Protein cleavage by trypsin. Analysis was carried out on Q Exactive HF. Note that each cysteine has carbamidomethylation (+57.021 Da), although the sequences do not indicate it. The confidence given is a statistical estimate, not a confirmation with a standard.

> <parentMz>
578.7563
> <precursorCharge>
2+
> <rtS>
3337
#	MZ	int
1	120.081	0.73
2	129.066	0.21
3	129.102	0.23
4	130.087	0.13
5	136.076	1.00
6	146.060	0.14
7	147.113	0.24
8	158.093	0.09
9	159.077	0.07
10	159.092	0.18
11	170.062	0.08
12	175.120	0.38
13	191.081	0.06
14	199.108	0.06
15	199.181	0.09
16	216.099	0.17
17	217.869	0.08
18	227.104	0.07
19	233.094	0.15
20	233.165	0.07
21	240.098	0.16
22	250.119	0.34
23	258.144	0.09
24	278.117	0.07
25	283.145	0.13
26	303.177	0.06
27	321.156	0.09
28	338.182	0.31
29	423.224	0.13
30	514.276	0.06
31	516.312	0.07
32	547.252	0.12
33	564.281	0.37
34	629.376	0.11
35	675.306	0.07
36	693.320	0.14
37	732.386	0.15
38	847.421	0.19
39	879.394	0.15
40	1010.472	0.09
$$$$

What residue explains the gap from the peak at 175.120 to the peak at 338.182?
The gap amounts to 163.062; the matching residue is tyrosine (Y) at residue mass 163.063.

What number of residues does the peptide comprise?
Number of residues: 8.

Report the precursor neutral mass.
1155.498 Da. Working: subtract the proton mass 1.00728 from the m/z, then multiply by 2.

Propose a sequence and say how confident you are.
NYWEPEYR
Confidence: 99%
Close rivals: none

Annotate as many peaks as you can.
136.08 [immonium Y], 158.09 [y(1)-NH3], 159.09 [immonium W], 175.12 [y(1)], 199.11 [internal-EP-CO], 227.10 [internal-EP], 250.12 [a(2)], 278.12 [b(2)], 321.16 [y(2)-NH3], 338.18 [y(2)], 547.25 [y(4)-NH3], 564.28 [y(4)], 675.31 [y(5)-H2O], 693.32 [y(5)], 879.39 [y(6)]

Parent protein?
NAD-dependent malic enzyme (maeA, B4ESY2, Proteus mirabilis), residues 551 to 558.

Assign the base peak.
The ion observed at m/z 136.076 is immonium Y. It represents the immonium ion of tyrosine.

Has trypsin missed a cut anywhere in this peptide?
Count: 0.

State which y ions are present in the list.
y1, y2, y4, y5 and y6.